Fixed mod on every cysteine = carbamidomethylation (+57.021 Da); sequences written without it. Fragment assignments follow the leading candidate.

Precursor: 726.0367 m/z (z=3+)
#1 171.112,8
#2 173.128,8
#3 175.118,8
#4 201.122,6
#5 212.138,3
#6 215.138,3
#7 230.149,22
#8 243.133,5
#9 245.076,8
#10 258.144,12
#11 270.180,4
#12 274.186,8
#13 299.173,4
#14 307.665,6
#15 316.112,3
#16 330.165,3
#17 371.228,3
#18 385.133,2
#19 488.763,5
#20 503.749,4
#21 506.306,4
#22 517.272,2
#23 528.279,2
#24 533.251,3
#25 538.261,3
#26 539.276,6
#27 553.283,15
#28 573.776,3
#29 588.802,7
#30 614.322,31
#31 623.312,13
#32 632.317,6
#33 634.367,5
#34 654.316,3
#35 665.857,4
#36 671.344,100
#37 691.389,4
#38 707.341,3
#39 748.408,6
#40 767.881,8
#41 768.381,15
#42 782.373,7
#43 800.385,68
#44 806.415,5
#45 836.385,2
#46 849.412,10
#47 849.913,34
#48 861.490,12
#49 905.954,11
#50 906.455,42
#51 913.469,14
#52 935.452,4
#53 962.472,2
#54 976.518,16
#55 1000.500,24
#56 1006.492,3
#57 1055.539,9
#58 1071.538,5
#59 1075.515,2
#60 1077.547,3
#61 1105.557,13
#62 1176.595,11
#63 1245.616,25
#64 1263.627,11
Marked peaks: 175.118 y1 +R; 274.186 y2 +V; 517.272 y4 +NE; 614.322 y5 +P; 307.665 y5^2; 671.344 y6 +G; 800.385 y7 +E; 913.469 y8 +L; 1000.500 y9 +S; 1071.538 y10 +A; 171.112 b2 +AV; 270.180 b3 +V; 506.306 b5 +VH; 634.367 b7 +GA; 691.389 b8 +G; 748.408 b9 +G; 861.490 b10 +L; 976.518 b11 +D; 488.763 b11^2; 1105.557 b12 +E; 553.283 b12^2; 1176.595 b13 +A; 588.802 b13^2; 1263.627 b14 +S; 632.317 b14^2; 654.316 y6-NH3; 782.373 y7-H2O; 1245.616 b14-H2O; 623.312 b14-H2O^2; 173.128 internal SL-CO; 201.122 internal SL; 215.138 internal LE-CO; 243.133 internal LE; 245.076 internal DE; 316.112 internal DEA; 330.165 internal SLE
Candidates:
1. AVVVHGAGGLDEASLEGPNEVR (prob. 99%)
Modified residues: none
Elemental formula: C92H150N28O33
Mass error: -1.7 ppm
Share of listed intensity explained: 68%
Backbone bonds with an ion: 17 of 21
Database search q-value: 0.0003
Neutral mass: 2175.088 Da

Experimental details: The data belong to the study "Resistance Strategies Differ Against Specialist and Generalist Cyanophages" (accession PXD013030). Recorded for this sample: organism: Synechococcus; treatment: cyanophage infection. enzyme=trypsin. Mass spectrometer Q Exactive, fragmentation HCD.